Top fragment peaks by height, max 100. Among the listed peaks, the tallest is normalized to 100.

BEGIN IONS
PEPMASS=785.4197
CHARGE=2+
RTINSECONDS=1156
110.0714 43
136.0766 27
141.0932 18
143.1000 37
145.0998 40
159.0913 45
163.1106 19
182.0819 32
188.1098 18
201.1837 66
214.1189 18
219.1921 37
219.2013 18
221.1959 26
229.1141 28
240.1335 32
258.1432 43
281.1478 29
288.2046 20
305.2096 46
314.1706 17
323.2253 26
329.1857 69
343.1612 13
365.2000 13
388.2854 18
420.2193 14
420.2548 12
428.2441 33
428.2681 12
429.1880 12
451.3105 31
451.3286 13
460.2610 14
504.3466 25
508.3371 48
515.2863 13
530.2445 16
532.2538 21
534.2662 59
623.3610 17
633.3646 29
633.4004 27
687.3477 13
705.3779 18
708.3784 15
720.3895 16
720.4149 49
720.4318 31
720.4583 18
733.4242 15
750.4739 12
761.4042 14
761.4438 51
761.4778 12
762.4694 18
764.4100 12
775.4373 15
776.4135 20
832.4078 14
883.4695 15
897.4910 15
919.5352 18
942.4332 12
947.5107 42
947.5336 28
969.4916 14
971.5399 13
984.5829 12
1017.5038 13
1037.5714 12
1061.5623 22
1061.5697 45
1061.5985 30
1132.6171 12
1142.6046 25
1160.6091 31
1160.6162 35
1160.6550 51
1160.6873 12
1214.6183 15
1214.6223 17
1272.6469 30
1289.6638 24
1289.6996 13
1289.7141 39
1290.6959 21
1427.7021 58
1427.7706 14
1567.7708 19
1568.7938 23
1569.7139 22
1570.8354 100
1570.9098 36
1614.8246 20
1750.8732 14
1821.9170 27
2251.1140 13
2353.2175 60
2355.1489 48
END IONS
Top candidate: K(+304.21)AEQWNVEVY
Confidence in the match: 0.80
Lower-ranked matches: anything else 0.20
Precursor neutral mass: 1568.825 Da
Fragment matches: imm Y = 136.08 | imm W = 159.09 | y_1+ = 182.08 | y_2+ = 281.15 | b_2+ = 504.35 | b_4+ = 761.44 | p-H2O++ = 776.41 | a_5+ = 919.54 | b_5+ = 947.53 | b_6+ = 1061.57 | b_7-H2O+ = 1142.60 | b_7+ = 1160.66 | b_8-NH3+ = 1272.65 | b_8+ = 1289.66

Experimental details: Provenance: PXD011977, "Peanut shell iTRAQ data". Sample: Arachis hypogaea. Experimental condition: run type: fraction series; material: shell; extract: high-pH reversed-phase peptide fraction; itraq channels: mixed treatment conditions. enzyme=trypsin. Instrument: TripleTOF 5600.